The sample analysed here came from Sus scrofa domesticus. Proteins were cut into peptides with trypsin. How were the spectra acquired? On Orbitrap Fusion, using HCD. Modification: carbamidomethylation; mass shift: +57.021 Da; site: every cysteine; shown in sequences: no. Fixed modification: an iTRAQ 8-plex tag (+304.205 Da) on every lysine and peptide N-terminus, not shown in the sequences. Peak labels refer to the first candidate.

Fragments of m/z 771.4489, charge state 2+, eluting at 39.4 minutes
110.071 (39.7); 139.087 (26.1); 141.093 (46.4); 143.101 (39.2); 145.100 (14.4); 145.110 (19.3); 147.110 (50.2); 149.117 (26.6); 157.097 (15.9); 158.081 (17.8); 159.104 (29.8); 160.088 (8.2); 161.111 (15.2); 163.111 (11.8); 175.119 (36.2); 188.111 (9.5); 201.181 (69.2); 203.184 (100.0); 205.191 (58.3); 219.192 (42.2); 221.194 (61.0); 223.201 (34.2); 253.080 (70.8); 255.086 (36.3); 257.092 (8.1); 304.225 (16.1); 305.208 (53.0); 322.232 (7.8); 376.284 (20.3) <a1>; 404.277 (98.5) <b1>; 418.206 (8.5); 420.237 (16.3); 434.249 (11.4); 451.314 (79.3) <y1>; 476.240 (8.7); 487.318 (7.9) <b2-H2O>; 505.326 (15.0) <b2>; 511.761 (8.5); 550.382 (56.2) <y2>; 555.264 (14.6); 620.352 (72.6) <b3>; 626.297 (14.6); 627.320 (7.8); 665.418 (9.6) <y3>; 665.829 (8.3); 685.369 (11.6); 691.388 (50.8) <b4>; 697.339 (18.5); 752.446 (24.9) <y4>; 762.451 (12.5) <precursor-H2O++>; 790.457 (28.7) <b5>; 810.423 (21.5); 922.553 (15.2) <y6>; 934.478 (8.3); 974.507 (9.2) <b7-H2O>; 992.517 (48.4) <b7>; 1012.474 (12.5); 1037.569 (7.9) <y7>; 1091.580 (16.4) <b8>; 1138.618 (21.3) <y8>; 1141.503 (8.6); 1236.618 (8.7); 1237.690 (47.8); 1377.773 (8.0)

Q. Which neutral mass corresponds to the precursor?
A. A neutral mass of 1540.883 Da follows from (m/z − 1.00728) × 2.

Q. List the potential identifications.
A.
- VTDAVSDVK - near certain

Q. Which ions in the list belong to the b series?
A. b1, b2, b3, b4, b5, b7 and b8.

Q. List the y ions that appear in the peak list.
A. y1, y2, y3, y4, y6, y7 and y8.

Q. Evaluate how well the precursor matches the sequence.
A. The calculated value is m/z 771.4534, and the resulting error is -5.8 ppm.